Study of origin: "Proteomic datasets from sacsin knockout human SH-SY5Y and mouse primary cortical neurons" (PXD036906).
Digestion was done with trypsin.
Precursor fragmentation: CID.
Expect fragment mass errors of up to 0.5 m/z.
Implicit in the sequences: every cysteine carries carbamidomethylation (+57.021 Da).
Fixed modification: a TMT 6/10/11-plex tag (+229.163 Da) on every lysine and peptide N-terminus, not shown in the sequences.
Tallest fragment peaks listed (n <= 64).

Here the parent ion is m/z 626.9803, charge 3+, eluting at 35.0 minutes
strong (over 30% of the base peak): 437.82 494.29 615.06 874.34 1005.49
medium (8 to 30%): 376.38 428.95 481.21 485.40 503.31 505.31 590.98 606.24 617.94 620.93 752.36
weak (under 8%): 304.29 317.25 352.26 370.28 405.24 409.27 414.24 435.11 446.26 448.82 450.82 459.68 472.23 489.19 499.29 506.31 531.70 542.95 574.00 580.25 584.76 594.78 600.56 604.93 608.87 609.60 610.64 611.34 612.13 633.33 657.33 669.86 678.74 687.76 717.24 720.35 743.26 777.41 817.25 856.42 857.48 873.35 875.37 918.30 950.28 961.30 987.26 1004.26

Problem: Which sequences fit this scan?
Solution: ESPGGCTSPGSQEK (firm)

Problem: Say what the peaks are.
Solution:
- y1, 376.38
- y2, 505.31
- y3, 633.33
- y4, 720.35
- y5, 777.41
- y6, 874.34
- y6++, 437.82
- y7++, 481.21
- y8++, 531.70
- y12++, 717.24
- b2, 446.26
- b6, 817.25
- b7, 918.30
- b7++, 459.68
- b8, 1005.49
- b8++, 503.31
- b10++, 580.25
- b12++, 687.76
- y6-H2O, 856.42
- b8-H2O++, 494.29
- b11-H2O++, 615.06
- precursor-H2O+++, 620.93
- y2 iso1, 506.31
- y6-H2O iso1, 857.48
- y6 iso1, 875.37

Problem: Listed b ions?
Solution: b2, b6, b7, b8, b10 and b12.